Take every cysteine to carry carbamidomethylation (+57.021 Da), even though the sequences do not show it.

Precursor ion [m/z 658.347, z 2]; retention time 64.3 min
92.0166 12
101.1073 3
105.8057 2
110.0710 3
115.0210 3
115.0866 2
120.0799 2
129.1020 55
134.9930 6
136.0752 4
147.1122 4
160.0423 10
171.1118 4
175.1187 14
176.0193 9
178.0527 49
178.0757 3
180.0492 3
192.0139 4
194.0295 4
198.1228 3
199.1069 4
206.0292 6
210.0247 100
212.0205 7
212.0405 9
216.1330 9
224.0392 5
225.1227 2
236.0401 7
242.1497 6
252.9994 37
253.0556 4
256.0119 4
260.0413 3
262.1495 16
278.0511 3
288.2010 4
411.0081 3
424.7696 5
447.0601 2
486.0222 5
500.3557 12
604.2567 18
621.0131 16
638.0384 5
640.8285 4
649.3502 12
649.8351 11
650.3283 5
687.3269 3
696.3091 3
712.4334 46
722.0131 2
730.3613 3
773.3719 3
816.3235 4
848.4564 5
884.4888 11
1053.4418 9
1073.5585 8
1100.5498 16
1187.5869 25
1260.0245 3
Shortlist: {"KSSEGDPDLVLR": "99%"}
PTMs: none; Elemental formula: C55H94N16O21; Calculated monoisotopic mass: 1314.6779 Da; Intensity explained: 29%; Backbone bonds with an ion: 7 of 11; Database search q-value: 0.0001; Precursor neutral mass: 1314.679 Da; Order not shown by the fragments: S3-E4, G5-D6, P7-D8, L9-V10
Peak assignments:
| m/z | ion |
|---|---|
| 101.11 | a1 |
| 175.12 | y1 |
| 198.12 | b2-H2O |
| 199.11 | b2-NH3 |
| 216.13 | b2 |
| 288.20 | y2 |
| 500.36 | y4 |
| 604.26 | b6 |
| 649.35 | precursor-H2O^2 |
| 649.84 | precursor-NH3^2 |
| 712.43 | y6 |
| 816.32 | b8 |
| 884.49 | y8 |
| 1100.55 | y10 |
| 1187.59 | y11 |

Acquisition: Species listed for the study: Homo sapiens and Mus musculus. The proteins were cleaved with trypsin. MS used: Q Exactive.